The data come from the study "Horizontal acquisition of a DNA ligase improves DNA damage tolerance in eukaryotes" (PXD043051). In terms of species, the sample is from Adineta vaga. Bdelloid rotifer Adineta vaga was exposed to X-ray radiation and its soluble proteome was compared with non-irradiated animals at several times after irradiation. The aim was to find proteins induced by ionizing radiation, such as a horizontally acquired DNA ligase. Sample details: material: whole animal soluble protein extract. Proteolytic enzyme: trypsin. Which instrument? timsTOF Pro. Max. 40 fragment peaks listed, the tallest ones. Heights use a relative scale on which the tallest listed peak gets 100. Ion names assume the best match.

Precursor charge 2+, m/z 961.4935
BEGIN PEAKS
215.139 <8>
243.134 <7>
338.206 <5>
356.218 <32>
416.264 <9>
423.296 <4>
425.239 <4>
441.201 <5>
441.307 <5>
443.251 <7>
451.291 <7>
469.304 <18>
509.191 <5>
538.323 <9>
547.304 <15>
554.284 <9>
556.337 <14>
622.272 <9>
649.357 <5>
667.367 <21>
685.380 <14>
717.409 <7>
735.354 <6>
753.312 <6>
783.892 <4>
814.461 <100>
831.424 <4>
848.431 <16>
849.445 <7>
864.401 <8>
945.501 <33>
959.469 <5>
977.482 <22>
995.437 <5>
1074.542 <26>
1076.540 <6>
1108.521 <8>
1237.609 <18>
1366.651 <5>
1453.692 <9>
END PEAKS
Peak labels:
215.139  a2
243.134  b2
338.206  b3-H2O
356.218  b3
416.264  y3
441.307  a4
451.291  b4-H2O
469.304  b4
547.304  y4
717.409  y6
783.892  y13(2+)
814.461  y7
831.424  y14-H2O(2+)
1108.521  b9
1453.692  y12
Hits:
#1 EIILAEYEM(ox)PGLMQLR (probable, 90%)
Theoretical neutral mass: 1920.9689 Da
Mass error: +1.8 ppm
Share of listed intensity explained: 47%
Backbone bonds with an ion: 7 of 15
Precursor neutral mass: 1920.972 Da
Order not fixed by the main ion series: E1-I2, A5-M9, G11-L12, Q14-R16